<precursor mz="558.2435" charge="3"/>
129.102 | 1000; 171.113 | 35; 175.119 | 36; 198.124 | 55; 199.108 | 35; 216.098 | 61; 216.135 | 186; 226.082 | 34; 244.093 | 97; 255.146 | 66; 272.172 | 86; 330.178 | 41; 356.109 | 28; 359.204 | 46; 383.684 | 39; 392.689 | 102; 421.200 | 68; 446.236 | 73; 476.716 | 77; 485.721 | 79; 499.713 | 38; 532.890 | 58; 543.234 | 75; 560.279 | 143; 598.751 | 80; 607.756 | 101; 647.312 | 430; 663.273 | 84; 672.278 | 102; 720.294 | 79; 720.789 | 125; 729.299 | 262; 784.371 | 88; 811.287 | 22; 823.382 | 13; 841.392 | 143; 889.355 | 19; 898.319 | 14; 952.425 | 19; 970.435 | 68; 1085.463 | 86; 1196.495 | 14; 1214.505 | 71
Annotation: 175.12 y1+ +R; 272.17 y2+ +P; 359.20 y3+ +S; 446.24 y4+ +S; 560.28 y5+ +N; 647.31 y6+ +S; 784.37 y7+ +H; 392.69 y7++; 841.39 y8+ +G; 421.20 y8++; 970.44 y9+ +E; 485.72 y9++; 1085.46 y10+ +D; 543.23 y10++; 1214.51 y11+ +E; 607.76 y11++; 672.28 y12++ +E; 729.30 y13++ +N; 216.14 b2+ +SK; 330.18 b3+ +N; 889.36 b8+; 255.15 y2-NH3+; 383.68 y7-H2O++; 823.38 y8-H2O+; 952.43 y9-H2O+; 476.72 y9-H2O++; 1196.50 y11-H2O+; 598.75 y11-H2O++; 663.27 y12-H2O++; 720.29 y13-H2O++; 720.79 y13-NH3++; 198.12 b2-H2O+; 199.11 b2-NH3+; 216.10 int NE-CO; 226.08 int NE-H2O; 244.09 int NE
Leading candidate: SKNEEDEGHSNSSPR, 99%
Modifications: none | Calculated monoisotopic mass: 1671.7085 Da | Bonds covered: 13 of 14 | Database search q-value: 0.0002 | Neutral mass: 1671.709 Da | Specificity: one end was not made by the enzyme | Residues the ladder does not order: S1-K2

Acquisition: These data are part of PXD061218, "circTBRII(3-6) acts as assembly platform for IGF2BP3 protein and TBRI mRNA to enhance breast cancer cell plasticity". Sample species: Homo sapiens. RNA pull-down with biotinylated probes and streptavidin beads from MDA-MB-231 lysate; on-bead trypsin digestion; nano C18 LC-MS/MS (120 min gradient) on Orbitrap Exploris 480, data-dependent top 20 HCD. Sample details: strain: MDA-MB-231; material: cell lysate; extract: RNA pull-down with biotinylated antisense probe, on-bead tryptic digest. The proteins were cleaved with trypsin. The spectra come from Orbitrap Exploris 480, and fragmentation was by HCD.